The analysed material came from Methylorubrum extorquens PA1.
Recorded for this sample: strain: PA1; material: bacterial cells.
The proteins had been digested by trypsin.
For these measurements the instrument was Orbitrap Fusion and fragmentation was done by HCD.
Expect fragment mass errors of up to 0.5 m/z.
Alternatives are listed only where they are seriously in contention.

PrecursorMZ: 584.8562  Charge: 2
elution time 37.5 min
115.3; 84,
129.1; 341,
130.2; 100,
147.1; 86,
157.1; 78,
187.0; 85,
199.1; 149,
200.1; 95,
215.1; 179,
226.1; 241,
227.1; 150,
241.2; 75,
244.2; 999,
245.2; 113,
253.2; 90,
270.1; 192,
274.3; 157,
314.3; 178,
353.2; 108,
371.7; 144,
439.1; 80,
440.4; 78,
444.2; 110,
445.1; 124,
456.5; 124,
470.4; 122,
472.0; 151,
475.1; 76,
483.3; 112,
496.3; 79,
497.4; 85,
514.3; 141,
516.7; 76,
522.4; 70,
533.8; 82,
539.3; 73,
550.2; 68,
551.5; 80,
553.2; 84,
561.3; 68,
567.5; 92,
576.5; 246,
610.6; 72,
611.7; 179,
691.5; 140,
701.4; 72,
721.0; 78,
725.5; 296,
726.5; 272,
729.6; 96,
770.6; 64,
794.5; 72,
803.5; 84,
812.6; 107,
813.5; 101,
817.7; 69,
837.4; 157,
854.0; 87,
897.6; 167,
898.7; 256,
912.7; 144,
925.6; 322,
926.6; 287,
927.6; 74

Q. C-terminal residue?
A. K (lysine).

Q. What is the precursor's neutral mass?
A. 1167.698 Da, where the mass equals 2 times (m/z − 1.00728).

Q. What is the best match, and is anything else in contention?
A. RIVIQDSLPK, 0.99

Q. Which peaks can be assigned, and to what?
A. 147.1 y1, 244.2 y2, 444.2 y4, 270.1 b2, 610.6 b5, 725.5 b6, 812.6 b7, 925.6 b8, 226.1 y2-18, 253.2 b2-17, 794.5 b7-18, 129.1 a1

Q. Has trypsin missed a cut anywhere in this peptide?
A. Count: 1. Location: after R1.

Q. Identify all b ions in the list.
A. b2, b5, b6, b7 and b8.

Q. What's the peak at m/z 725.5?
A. m/z 725.5 is b6: the first 6 residues (RIVIQD), charge 1+.

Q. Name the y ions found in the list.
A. y1, y2 and y4.